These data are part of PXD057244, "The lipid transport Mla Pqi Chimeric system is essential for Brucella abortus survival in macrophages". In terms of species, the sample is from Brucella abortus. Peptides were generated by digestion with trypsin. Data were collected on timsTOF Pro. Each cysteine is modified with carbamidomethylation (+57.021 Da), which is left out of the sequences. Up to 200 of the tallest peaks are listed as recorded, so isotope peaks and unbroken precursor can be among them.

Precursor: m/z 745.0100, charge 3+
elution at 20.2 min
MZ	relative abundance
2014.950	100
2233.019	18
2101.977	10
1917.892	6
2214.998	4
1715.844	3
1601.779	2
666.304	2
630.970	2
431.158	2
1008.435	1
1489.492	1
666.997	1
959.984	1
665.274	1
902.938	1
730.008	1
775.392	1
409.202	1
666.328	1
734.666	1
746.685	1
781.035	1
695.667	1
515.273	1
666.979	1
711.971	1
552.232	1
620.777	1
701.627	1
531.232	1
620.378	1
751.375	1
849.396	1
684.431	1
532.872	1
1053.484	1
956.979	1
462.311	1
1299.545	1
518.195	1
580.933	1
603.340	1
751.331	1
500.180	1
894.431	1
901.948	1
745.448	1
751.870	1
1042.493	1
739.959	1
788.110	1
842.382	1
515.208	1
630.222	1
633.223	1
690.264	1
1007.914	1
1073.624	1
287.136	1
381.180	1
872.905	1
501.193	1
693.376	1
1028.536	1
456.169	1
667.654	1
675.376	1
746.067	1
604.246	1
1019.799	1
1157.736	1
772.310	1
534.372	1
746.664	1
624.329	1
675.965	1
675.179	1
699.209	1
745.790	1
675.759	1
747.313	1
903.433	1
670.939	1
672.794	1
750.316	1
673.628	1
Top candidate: MSPDSNTDNSRPGVSSSEIPR
Certainty: 90%
Theoretical neutral mass: 2232.0077 Da
Share of listed intensity explained: 73%
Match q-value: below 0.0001
Organism: Brucella abortus
Neutral mass: 2232.008 Da
Fragment assignments:
b4	431.158
b5-H2O	500.180
int. PDSNT	515.208
b5	518.195
y7	775.392
y17^2	901.948
y10	1028.536
y20-H2O^2	1042.493
y15	1601.779
y16	1715.844
y18	1917.892
y19	2014.950
y20	2101.977
precursor	2233.019